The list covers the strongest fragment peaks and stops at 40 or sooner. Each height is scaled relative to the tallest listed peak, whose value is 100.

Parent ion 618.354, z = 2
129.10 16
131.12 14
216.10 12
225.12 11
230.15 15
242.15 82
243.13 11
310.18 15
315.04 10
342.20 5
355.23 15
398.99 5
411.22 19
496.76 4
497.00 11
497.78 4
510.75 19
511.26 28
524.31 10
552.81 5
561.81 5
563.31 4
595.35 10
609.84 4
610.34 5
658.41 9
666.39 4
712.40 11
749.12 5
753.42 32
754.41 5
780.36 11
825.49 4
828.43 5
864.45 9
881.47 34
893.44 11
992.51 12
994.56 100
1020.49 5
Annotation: y9 994.56 | b2 242.15 | y8 881.47 | y7 753.42 | y3 411.22 | b3 355.23 | internal TK 230.15 | y2 310.18 | internal QS 216.10 | b2-NH3 225.12 | b7 712.40 | y5 595.35 | y4 524.31 | y8-NH3 864.45 | p-NH3^2+ isotope 610.34 | y10-H2O^2+ 552.81 | y10^2+ 561.81 | y9^2+ 497.78 | y6 666.39 | p-NH3^2+ 609.84 | b8 825.49
Putative peptide: LQLQSAAITKY
Estimated confidence: very high
Modified residues: none; Calculated mass: 1234.6921 Da; Source protein: B box and SPRY domain-containing protein (BSPRY, Q5W0U4); Position in protein: 77-87; Residues whose order the peaks leave open: K10-Y11

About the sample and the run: The origin of the sample is Homo sapiens. Fragmentation = HCD.